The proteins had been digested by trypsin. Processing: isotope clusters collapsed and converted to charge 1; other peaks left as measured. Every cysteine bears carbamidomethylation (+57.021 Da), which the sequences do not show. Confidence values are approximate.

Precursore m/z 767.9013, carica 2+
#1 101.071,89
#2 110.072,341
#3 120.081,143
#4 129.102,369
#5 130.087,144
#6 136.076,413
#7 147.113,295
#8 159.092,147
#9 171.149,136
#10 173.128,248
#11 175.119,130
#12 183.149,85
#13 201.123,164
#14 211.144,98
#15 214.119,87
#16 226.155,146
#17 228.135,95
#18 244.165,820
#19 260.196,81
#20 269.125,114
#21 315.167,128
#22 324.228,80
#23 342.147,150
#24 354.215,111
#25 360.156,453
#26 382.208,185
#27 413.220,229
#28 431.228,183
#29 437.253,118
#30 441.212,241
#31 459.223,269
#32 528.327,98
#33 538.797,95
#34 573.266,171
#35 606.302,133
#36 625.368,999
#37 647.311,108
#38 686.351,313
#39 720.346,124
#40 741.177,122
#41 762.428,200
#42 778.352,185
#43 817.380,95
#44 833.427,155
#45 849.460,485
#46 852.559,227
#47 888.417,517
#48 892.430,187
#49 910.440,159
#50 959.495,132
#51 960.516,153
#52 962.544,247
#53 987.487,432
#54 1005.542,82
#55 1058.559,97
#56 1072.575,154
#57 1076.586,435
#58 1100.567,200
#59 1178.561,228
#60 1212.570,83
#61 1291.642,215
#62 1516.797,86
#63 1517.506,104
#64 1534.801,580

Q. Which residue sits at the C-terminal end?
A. It is lysine (K).

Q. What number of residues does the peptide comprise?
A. 14 residues.

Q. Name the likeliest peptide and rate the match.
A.
* (-17.03)-QFTVNLSHPGNLPK - 99%

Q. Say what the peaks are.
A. {"y1": 147.113, "y2": 244.165, "y6": 625.368, "y7": 762.428, "y8": 849.460, "y9": 962.544, "y10": 1076.586, "y10^2": 538.797, "b3": 360.156, "b4": 459.223, "b5": 573.266, "b6": 686.351, "b8": 910.440, "b11": 1178.561, "b12": 1291.642, "y1-18": 129.102, "y1-17": 130.087, "y2-18": 226.155, "b3-18": 342.147, "b4-18": 441.212, "b8-18": 892.430, "a4": 431.228, "p": 1534.801, "int TV-28": 173.128, "int LP-28": 183.149, "int TV": 201.123, "int LP": 211.144, "int VN": 214.119, "int NL": 228.135, "int PGN": 269.125, "int TVN": 315.167, "int PGNL": 382.208, "imm Q": 101.071, "imm H": 110.072, "imm F": 120.081}

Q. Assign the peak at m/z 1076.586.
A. m/z 1076.586 corresponds to y10, i.e. the last 10 residues (NLSHPGNLPK), charge 1+.

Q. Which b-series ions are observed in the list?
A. b3, b4, b5, b6, b8, b11 and b12.

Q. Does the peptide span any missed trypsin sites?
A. Count: 0.

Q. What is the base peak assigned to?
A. That peak, m/z 625.368, is y6: the last 6 residues (PGNLPK), charge 1+.